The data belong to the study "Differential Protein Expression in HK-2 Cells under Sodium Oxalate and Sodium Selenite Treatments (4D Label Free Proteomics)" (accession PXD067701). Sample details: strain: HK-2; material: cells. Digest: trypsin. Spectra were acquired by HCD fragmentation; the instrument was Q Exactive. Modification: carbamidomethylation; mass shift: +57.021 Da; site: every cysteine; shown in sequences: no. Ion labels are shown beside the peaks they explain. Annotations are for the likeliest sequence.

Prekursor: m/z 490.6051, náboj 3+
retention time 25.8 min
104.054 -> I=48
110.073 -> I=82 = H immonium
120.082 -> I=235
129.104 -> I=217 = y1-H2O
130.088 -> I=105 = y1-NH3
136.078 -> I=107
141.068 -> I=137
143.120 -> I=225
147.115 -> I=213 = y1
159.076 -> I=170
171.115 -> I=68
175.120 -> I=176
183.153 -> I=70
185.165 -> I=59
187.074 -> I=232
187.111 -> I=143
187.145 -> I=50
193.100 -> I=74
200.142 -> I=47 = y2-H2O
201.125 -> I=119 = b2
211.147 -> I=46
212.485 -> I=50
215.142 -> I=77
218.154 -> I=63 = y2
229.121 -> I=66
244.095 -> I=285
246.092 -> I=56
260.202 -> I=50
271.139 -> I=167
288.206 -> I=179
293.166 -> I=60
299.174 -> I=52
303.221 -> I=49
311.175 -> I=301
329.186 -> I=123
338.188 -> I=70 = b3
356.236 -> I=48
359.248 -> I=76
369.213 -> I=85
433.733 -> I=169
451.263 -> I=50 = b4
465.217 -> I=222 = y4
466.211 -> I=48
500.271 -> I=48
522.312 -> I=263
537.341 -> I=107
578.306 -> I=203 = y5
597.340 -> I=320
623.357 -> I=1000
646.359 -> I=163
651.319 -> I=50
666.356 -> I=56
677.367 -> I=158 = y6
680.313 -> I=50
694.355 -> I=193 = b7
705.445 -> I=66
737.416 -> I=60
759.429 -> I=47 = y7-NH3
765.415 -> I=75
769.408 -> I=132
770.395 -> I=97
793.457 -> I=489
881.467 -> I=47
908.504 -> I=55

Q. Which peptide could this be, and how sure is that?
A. LSHIGDAVVISCAK 0.99

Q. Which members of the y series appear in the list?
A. y1, y2, y4, y5 and y6.